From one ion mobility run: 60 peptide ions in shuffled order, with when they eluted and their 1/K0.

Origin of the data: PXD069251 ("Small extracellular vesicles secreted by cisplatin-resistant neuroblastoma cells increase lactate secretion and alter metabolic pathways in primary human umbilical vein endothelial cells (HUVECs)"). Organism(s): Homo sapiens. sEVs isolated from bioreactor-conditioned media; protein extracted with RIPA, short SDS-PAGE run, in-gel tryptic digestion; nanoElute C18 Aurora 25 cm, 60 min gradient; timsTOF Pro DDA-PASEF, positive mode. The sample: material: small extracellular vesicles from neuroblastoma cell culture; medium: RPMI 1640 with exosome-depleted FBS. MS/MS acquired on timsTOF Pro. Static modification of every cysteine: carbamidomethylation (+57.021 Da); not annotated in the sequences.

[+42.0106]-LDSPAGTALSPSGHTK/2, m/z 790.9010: 21.4 min, 1/K0 1.035
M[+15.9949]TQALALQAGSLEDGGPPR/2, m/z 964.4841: 31.2 min, 1/K0 1.133
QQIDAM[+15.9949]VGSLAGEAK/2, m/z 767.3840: 25.4 min, 1/K0 1.007
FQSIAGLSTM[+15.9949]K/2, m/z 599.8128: 24.7 min, 1/K0 0.897
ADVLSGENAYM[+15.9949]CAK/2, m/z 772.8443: 21.0 min, 1/K0 1.009
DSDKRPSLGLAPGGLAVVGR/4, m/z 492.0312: 31.6 min, 1/K0 0.834
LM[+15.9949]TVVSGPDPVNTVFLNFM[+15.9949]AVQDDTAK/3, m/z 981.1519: 53.6 min, 1/K0 1.037
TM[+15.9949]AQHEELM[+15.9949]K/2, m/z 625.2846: 8.9 min, 1/K0 0.942
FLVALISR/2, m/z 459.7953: 38.7 min, 1/K0 0.826
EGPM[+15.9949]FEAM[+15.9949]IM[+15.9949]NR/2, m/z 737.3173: 23.1 min, 1/K0 0.960
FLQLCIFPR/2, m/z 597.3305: 46.7 min, 1/K0 0.912
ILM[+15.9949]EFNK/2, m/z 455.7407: 18.3 min, 1/K0 0.784
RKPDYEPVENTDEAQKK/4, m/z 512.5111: 9.6 min, 1/K0 0.787
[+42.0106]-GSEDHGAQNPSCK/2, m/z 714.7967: 9.1 min, 1/K0 0.963
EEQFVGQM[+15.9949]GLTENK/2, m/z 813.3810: 21.7 min, 1/K0 1.025
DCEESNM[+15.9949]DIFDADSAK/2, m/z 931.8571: 26.0 min, 1/K0 1.082
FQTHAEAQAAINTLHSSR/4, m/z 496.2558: 20.0 min, 1/K0 0.844
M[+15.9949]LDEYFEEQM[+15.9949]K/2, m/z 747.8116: 25.6 min, 1/K0 0.983
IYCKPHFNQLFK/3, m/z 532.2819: 23.3 min, 1/K0 0.847
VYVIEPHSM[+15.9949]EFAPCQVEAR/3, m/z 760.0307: 29.6 min, 1/K0 0.911
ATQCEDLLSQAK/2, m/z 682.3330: 20.9 min, 1/K0 0.953
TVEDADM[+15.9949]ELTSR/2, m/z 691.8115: 17.7 min, 1/K0 0.947
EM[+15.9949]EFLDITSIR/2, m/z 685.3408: 40.6 min, 1/K0 0.960
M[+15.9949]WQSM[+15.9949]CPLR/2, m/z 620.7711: 18.8 min, 1/K0 0.904
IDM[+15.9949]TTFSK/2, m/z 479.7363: 14.3 min, 1/K0 0.800
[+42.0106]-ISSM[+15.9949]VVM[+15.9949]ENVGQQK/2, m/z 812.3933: 23.1 min, 1/K0 1.058
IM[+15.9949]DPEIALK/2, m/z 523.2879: 25.5 min, 1/K0 0.859
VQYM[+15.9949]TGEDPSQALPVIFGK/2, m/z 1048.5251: 43.7 min, 1/K0 1.169
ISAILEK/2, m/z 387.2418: 17.1 min, 1/K0 0.727
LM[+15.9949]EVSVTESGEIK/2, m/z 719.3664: 23.7 min, 1/K0 0.982
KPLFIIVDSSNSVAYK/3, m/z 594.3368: 34.9 min, 1/K0 0.811
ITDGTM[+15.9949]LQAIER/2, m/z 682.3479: 23.3 min, 1/K0 0.959
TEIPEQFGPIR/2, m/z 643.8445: 32.1 min, 1/K0 0.926
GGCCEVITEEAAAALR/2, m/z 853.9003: 35.8 min, 1/K0 1.060
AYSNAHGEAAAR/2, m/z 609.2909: 8.7 min, 1/K0 0.901
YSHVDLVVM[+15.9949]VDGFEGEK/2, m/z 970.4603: 35.2 min, 1/K0 1.123
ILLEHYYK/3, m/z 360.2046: 21.1 min, 1/K0 0.709
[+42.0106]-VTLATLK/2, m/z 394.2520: 28.0 min, 1/K0 0.793
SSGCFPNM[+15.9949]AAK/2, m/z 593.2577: 11.6 min, 1/K0 0.865
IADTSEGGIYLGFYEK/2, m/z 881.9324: 39.6 min, 1/K0 1.080
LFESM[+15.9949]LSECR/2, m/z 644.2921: 23.7 min, 1/K0 0.924
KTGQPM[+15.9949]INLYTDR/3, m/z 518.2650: 19.8 min, 1/K0 0.748
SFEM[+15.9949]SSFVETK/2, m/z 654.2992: 22.9 min, 1/K0 0.921
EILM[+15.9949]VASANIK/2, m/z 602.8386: 28.2 min, 1/K0 0.912
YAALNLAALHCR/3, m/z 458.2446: 28.4 min, 1/K0 0.795
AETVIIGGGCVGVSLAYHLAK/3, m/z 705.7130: 44.1 min, 1/K0 0.855
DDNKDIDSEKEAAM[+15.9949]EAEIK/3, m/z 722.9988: 18.8 min, 1/K0 0.957
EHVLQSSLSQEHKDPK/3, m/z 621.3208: 9.9 min, 1/K0 0.885
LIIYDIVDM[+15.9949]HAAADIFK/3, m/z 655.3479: 49.2 min, 1/K0 0.937
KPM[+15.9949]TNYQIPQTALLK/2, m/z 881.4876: 28.2 min, 1/K0 1.089
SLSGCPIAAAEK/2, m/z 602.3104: 18.8 min, 1/K0 0.892
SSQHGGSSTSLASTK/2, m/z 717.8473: 8.8 min, 1/K0 0.962
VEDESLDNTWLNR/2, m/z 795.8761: 32.1 min, 1/K0 1.017
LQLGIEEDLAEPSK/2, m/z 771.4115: 36.3 min, 1/K0 1.017
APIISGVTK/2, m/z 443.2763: 19.3 min, 1/K0 0.785
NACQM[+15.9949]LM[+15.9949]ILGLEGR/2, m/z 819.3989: 37.0 min, 1/K0 1.015
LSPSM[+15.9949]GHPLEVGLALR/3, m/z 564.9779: 31.3 min, 1/K0 0.785
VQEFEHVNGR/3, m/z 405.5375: 11.4 min, 1/K0 0.740
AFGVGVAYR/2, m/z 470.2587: 24.9 min, 1/K0 0.815
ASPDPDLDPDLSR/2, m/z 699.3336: 25.8 min, 1/K0 0.934